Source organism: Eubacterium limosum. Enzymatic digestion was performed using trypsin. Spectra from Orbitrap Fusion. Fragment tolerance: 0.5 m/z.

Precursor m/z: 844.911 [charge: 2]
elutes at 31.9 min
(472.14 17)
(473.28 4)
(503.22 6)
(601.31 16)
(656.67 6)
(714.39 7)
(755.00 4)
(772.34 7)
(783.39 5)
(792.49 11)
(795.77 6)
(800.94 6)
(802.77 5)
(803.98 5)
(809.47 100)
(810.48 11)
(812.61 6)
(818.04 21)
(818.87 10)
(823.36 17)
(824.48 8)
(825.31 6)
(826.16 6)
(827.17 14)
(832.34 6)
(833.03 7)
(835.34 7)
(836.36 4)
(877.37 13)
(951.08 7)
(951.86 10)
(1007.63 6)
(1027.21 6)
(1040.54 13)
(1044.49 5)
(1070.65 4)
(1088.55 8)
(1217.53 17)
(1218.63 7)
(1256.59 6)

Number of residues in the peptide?
The peptide has 14 residues.

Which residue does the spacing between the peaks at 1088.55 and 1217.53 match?
The residue mass of glutamate (E) is 129.04, which matches the gap of 128.98.

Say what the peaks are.
472.14 y4, 601.31 y5 +E, 714.39 y6 +I, 877.37 y7 +Y, 1040.54 y8 +Y, 1256.59 y10 +SE, 1088.55 b9, 1217.53 b10 +E, 503.22 b5-NH3, 1070.65 b9-H2O, 473.28 y4 iso1, 1218.63 b10 iso1

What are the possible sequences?
VYGLSEYYIEPEAR
Match confidence: 99%

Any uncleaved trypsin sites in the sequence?
No.